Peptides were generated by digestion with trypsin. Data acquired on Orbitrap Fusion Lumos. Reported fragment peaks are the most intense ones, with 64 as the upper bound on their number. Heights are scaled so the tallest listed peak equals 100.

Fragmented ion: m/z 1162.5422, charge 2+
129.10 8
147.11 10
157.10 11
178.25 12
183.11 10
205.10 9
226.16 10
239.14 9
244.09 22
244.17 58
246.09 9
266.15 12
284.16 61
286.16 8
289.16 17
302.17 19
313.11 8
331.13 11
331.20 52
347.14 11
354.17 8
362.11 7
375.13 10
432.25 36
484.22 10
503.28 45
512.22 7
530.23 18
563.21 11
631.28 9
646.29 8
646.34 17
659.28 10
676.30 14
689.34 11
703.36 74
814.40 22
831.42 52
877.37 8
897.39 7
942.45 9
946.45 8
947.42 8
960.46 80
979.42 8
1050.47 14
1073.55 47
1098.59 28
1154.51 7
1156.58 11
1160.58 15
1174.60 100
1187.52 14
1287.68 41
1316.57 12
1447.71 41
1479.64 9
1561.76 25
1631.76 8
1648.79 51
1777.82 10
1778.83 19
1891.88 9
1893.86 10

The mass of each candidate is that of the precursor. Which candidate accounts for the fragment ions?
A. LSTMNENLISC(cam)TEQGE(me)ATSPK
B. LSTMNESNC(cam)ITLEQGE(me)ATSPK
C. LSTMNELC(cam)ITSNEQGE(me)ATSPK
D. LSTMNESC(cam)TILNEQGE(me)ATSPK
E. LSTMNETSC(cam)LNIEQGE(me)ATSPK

Answer: B
Match counts for b and y ions: 15 for A, 21 for B, 15 for C, 16 for D and 16 for E.

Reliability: 0.90
Marked peaks:
y1 147.11
y2 244.17
y3 331.20
y4 432.25
y5 503.28
y6 646.34
y7 703.36
y8 831.42
y9 960.46
y10 1073.55
y11 1174.60
y12 1287.68
y13 1447.71
y14 1561.76
y15 1648.79
y16 1777.82
y17 1891.88
y17++ 946.45
b3 302.17
b6 676.30
b8 877.37
y1-H2O 129.10
y2-H2O 226.16
y8-NH3 814.40
y9-H2O 942.45
y11-H2O 1156.58
y15-NH3 1631.76
b2-H2O 183.11
b3-H2O 284.16
b5-NH3 530.23
b6-NH3 659.28
int NE 244.09
int MN 246.09
int NES-H2O 313.11
int NES 331.13
int TMN 347.14
int SNC(cam) 362.11
int MNE 375.13
y16 13C 1778.83